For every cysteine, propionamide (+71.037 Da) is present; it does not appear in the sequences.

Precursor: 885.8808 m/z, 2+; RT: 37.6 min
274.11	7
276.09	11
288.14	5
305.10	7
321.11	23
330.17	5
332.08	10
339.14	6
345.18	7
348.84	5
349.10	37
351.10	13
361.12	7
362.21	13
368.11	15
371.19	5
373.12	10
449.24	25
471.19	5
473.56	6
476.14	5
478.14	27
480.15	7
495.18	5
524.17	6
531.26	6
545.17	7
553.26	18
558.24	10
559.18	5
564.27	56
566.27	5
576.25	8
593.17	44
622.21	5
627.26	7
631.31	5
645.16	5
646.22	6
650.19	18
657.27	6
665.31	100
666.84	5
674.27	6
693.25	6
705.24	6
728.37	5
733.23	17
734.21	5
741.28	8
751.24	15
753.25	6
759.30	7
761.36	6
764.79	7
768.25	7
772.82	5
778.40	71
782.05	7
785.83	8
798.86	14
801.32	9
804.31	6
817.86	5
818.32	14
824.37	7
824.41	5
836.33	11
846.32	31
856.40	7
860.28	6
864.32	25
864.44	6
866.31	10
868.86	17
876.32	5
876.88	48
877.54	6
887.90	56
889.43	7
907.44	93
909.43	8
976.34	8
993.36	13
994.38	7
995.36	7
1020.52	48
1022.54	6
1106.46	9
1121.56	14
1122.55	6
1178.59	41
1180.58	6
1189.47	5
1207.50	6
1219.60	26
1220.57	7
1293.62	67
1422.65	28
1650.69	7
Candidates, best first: {"CCEDGTLELTDSNTK": "secure"}
PTMs: only the fixed ones | Error: +1.3 ppm | Intensity explained: 62% | Cleavages seen: 12 of 14 | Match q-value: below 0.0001 | Protein match: Protein 4.2 (EPB42, P16452) | Protein positions: 398-412 | Order taken from the database: N13-K15
Annotated peaks:
m/z 321.11: a2
m/z 330.17: internal LTD
m/z 345.18: y3-NH3
m/z 349.10: b2
m/z 362.21: y3
m/z 449.24: y4
m/z 476.14: internal CEDG
m/z 478.14: b3
m/z 564.27: y5
m/z 593.17: b4
m/z 650.19: b5
m/z 665.31: y6
m/z 733.23: b6-H2O
m/z 751.24: b6
m/z 761.36: y7-NH3
m/z 778.40: y7
m/z 798.86: y14^2
m/z 836.33: a7
m/z 846.32: b7-H2O
m/z 864.32: b7
m/z 876.88: p-H2O^2
m/z 889.43: y8-H2O
m/z 907.44: y8
m/z 993.36: b8
m/z 1020.52: y9
m/z 1106.46: b9
m/z 1121.56: y10
m/z 1178.59: y11
m/z 1189.47: b10-H2O
m/z 1207.50: b10
m/z 1293.62: y12
m/z 1422.65: y13

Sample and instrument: The sample is from Homo sapiens. Recorded for this sample: material: cerebral cortex; clinical group: Alzheimer disease; extract: sarkosyl-insoluble fraction. The digest was prepared with trypsin. Source instrument: timsTOF Pro.